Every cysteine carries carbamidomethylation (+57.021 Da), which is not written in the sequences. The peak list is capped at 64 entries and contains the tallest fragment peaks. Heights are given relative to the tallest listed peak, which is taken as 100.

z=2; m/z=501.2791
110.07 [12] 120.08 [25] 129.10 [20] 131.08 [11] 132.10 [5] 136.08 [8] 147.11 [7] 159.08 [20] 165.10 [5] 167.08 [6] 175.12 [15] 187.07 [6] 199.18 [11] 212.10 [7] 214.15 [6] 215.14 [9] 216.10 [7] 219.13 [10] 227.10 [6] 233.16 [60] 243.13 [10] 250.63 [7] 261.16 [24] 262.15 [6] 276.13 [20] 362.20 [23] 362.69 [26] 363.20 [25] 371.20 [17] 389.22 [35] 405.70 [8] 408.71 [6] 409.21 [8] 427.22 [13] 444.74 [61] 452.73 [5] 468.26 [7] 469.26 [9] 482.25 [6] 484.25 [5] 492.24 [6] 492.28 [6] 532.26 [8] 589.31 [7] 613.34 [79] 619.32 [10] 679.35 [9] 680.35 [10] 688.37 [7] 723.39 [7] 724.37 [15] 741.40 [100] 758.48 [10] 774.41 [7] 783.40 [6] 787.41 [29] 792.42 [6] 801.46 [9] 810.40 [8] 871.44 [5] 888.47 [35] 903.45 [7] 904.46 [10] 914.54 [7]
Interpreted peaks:
mz,ion
175.12,y1 +R
262.15,y2 +S
363.20,y3 +T
250.63,y4++ +H
613.34,y5 +I
741.40,y6 +Q
371.20,y6++
888.47,y7 +F
444.74,y7++
261.16,b2 +IF
389.22,b3 +Q
482.25,y4-H2O
724.37,y6-NH3
362.69,y6-NH3++
871.44,y7-NH3
723.39,b6-NH3
362.20,b6-NH3++
233.16,a2
492.28,precursor-H2O++
276.13,internal FQ
110.07,imm(H)
120.08,imm(F)
First choice: IFQIHTSR
Estimated probability: 99%
Modifications: none | Chemical formula: C45H72N14O12 | Protein: 26S proteasome regulatory subunit 4 (PSMC1, P62191) | Measured neutral mass: 1000.544 Da

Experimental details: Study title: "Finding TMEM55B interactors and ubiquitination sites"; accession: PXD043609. The sample is from Homo sapiens. The study asks how the lysosomal protein TMEM55B coordinates cellular responses to oxidative stress. GFP-tagged TMEM55B (wild type or the PPXY-motif mutant P66A) was immunoprecipitated from U2OS cells treated with or without sodium arsenite, and the interactors and ubiquitination sites of TMEM55B were identified by mass spectrometry. Protein digestion was performed with trypsin. The instrument in this experiment was Orbitrap Fusion Lumos; ions were fragmented by HCD.